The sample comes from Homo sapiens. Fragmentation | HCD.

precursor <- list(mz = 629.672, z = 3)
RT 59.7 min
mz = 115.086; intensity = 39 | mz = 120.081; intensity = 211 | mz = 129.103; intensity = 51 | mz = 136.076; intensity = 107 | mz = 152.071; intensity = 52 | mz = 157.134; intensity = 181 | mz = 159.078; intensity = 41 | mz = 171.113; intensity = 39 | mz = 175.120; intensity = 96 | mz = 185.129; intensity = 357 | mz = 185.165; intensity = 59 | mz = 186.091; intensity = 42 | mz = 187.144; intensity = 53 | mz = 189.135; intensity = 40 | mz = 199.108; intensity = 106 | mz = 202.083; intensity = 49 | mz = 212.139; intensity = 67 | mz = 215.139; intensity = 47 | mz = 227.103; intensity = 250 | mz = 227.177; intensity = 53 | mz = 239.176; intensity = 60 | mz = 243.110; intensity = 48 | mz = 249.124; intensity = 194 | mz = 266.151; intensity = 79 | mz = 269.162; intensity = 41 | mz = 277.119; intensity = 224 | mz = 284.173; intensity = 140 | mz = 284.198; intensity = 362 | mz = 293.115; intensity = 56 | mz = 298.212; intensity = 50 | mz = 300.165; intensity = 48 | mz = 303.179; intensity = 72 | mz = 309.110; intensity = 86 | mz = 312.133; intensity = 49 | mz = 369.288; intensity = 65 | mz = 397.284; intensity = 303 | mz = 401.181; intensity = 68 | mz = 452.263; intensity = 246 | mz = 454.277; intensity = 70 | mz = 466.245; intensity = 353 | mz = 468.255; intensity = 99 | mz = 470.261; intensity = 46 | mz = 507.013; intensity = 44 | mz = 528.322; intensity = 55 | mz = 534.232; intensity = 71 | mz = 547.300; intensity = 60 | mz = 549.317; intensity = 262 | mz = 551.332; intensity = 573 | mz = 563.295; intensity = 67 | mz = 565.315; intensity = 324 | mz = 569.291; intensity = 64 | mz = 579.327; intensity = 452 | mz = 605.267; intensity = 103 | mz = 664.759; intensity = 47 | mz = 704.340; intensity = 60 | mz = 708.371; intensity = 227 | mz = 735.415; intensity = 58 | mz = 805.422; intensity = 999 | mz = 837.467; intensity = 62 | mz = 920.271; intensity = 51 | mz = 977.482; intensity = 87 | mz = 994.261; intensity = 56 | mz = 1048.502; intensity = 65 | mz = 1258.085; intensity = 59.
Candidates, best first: {"LAVILSNQAGDPELYQR": "99%"}
Chemical formula: C83H135N23O27; Monoisotopic mass: 1885.9898 Da; Intensity explained: 51%; Bonds covered: 11 of 16
Peaks accounted for:
immonium Y: 136.076
a2: 157.134
int. AV: 171.113
y1: 175.120
b2: 185.129
int. PE-CO: 199.108
int. SN: 202.083
int. PE: 227.103
int. IL: 227.177
int. NQ: 243.110
b3: 284.198
y2: 303.179
a4: 369.288
b4: 397.284
int. SNQA: 401.181
y3: 466.245
y4: 579.327
y5: 708.371
y6: 805.422
y8: 977.482
y9: 1048.502